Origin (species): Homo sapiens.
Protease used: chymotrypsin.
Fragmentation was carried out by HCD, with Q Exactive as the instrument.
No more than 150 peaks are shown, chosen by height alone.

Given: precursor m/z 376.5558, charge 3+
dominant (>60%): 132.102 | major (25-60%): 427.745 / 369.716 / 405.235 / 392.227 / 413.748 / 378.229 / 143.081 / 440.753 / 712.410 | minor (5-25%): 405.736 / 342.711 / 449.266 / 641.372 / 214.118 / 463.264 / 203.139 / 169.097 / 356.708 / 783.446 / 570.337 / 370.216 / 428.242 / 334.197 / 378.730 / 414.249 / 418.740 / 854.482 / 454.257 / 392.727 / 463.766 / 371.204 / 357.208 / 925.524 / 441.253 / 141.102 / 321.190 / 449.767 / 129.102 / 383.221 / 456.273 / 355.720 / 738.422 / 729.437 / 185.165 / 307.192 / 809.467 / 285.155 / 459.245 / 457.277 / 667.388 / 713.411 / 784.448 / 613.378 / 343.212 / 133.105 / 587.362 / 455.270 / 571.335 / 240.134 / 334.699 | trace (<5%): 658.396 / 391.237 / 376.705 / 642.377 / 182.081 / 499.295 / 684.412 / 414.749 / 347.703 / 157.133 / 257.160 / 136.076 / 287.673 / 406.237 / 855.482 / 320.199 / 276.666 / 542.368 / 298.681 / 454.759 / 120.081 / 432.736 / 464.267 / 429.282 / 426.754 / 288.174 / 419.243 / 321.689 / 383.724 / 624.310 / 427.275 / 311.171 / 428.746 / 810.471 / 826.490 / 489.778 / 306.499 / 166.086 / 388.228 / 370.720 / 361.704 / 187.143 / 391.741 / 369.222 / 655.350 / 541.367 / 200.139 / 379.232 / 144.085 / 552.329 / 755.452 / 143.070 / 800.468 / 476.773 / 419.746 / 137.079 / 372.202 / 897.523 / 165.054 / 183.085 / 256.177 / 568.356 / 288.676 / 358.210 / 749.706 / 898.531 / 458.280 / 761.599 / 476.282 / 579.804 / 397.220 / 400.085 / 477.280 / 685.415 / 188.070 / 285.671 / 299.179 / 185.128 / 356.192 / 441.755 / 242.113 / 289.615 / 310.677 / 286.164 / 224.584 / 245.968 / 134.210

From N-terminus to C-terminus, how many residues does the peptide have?
Residues: 12.

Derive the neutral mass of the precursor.
Using (m/z − 1.00728) × 3, the mass is 1126.646 Da.

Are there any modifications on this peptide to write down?
The answer is no.

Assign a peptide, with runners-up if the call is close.
RVDKAAAAAAAL
ID confidence: confident

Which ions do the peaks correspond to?
120.081 b2-NH3^2; 132.102 y1; 133.105 y1 iso1; 143.081 internal AA; 144.085 internal AA iso1; 185.128 y2-H2O; 200.139 internal KA; 203.139 y2; 214.118 internal AAA; 256.177 b2; 276.666 b5-H2O^2; 285.155 internal AAAA; 285.671 b5^2; 321.190 b6^2; 321.689 b6^2 iso1; 347.703 b7-H2O^2; 356.708 b7^2; 357.208 b7^2 iso1; 371.204 b3; 383.221 b8-H2O^2; 383.724 b8-H2O^2 iso1; 392.227 b8^2; 392.727 b8^2 iso1; 418.740 b9-H2O^2; 419.243 b9-H2O^2 iso1; 419.746 b9-H2O^2 iso2; 427.745 b9^2; 454.257 b10-H2O^2; 454.759 b10-H2O^2 iso1; 463.264 b10^2; 463.766 b10^2 iso1; 464.267 b10^2 iso2; 489.778 b11-H2O^2; 499.295 b4; 552.329 b5-H2O; 570.337 b5; 571.335 b5 iso1; 613.378 a6; 641.372 b6; 642.377 b6 iso1; 684.412 a7; 685.415 a7 iso1; 712.410 b7; 713.411 b7 iso1; 755.452 a8; 783.446 b8; 784.448 b8 iso1; 826.490 a9; 854.482 b9; 855.482 b9 iso1; 897.523 a10; 898.531 a10 iso1; 925.524 b10

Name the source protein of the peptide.
Large ribosomal subunit protein uL4 (RPL4, P36578), residues 350 to 361.

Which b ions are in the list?
b2, b3, b4, b5, b6, b7, b8, b9 and b10.

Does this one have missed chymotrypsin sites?
None were missed.

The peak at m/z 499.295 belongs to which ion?
The ion observed at m/z 499.295 is b4. It represents the first 4 residues (RVDK), charge 1+.